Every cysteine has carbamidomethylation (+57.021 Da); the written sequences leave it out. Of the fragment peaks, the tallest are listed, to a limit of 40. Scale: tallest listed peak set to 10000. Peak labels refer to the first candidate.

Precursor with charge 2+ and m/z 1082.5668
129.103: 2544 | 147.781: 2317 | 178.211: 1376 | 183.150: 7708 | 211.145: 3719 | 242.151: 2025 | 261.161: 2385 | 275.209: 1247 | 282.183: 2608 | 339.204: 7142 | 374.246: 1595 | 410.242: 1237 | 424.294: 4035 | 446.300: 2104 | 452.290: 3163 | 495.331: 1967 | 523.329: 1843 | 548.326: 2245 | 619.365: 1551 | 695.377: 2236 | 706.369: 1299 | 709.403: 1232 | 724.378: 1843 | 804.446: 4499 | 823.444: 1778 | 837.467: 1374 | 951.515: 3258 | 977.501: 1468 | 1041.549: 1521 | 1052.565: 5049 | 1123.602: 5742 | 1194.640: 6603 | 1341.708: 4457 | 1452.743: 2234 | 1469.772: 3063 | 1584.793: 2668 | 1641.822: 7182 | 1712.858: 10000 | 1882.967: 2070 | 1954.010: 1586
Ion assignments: 275.209 is y2 | 548.326 is y4 | 619.365 is y5 | 804.446 is y7 | 951.515 is y8 | 1052.565 is y9 | 1123.602 is y10 | 1194.640 is y11 | 1341.708 is y12 | 1469.772 is y13 | 1584.793 is y14 | 1641.822 is y15 | 1712.858 is y16 | 1882.967 is y18 | 1954.010 is y19 | 977.501 is y19^2 | 211.145 is b2 | 282.183 is b3 | 339.204 is b4 | 452.290 is b5 | 523.329 is b6 | 695.377 is b8 | 823.444 is b9 | 1041.549 is b11 | 129.103 is y1-18 | 1452.743 is y13-17 | 183.150 is a2 | 424.294 is a5 | 495.331 is a6 | 242.151 is internal-IAG
Rank 1: PIAGIAGDQFAATFGQACLKK 0.99
Chemical formula: C97H154N26O28S | Theoretical neutral mass: 2163.1147 Da | Intensity explained: 86% | Bond coverage: 16 of 20 | Measured neutral mass: 2163.119 Da

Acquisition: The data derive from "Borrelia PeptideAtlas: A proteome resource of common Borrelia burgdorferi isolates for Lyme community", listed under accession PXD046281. Derived from Borreliella burgdorferi. Experimental condition: run type: fraction series; strain: B31-5A4; extract: total proteome, high pH reversed-phase fractionation; fraction: fraction 13.